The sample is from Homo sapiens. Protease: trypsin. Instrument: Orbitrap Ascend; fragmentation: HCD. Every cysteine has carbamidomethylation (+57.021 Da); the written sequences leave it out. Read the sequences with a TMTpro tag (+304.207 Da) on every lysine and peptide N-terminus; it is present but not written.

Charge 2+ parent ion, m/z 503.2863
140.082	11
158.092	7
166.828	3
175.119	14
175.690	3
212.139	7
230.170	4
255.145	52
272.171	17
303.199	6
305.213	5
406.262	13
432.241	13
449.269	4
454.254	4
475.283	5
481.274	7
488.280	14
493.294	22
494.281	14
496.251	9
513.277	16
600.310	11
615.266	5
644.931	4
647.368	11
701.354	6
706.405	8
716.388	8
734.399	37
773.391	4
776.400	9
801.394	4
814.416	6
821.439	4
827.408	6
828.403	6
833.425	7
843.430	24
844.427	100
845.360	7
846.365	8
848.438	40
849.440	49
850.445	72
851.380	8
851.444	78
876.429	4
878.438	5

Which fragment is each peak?
175.119 y1
272.171 y2
513.277 y5
600.310 y6
406.262 b1
493.294 b2
647.368 b4
734.399 b5
158.092 y1-NH3
255.145 y2-NH3
496.251 y5-NH3
475.283 b2-H2O
716.388 b5-H2O
706.405 a5
494.281 parent-H2O^2
305.213 whole tag

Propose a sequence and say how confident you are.
TSPGSPR
Probability: 98%

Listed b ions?
b1, b2, b4 and b5.

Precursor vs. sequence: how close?
Theoretical m/z 503.2861; mass error +0.5 ppm.

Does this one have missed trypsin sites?
No site was missed.

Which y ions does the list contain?
y1, y2, y5 and y6.